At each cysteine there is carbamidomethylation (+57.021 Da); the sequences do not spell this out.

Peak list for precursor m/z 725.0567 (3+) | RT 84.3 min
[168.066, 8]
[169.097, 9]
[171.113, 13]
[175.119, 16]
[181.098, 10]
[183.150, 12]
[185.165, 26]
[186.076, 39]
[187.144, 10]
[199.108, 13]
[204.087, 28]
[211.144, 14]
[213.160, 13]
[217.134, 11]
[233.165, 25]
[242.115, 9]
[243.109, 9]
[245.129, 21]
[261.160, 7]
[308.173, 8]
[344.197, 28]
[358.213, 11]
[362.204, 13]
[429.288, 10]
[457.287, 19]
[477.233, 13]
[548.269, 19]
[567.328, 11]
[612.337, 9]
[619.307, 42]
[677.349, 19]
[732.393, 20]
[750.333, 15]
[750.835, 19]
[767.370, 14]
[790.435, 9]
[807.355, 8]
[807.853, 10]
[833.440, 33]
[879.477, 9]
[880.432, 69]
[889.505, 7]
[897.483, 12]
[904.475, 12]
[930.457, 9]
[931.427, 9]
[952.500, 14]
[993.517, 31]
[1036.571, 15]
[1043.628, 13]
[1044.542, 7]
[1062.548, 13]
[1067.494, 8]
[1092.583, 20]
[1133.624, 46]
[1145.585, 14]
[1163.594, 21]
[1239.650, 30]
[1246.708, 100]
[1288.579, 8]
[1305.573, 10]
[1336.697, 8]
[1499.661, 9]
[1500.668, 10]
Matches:
#1 VLNQNLNTITGTATLAADGSAK [0.99]
Formula: C91H157N27O34; Calculated mass: 2172.1386 Da; Error: +4.4 ppm; Intensity explained: 26%; Bonds covered: 11 of 21; Residues whose order the peaks leave open: V1-L2, N3-T8, G11-T12, G19-K22
Fragment ions:
  619.307 y7
  833.440 y9
  344.197 y4-H2O
  185.165 a2
  1163.594 y13
  732.393 y8
  548.269 y6
  1145.585 y13-H2O
  362.204 y4
  477.233 y5
  1062.548 y12
  213.160 b2
  904.475 y10
  897.483 b8
  879.477 b8-H2O
  1044.542 y12-H2O
Probable co-eluting peptide: IFPTVNPDGYHYSINYDR, charge 3, m/z 724.35; its peaks: y1 175.119, b2 261.160, b3 358.213, y6 767.370, y8 1067.494, y12 1499.661

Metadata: Biological source: Bombyx mori. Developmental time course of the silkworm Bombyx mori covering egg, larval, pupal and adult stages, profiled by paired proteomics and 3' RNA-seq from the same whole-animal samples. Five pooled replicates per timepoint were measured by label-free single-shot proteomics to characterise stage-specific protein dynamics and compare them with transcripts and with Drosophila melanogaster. Proteins were cut into peptides with trypsin. Fragmentation was carried out by HCD, with Orbitrap Exploris 480 as the instrument.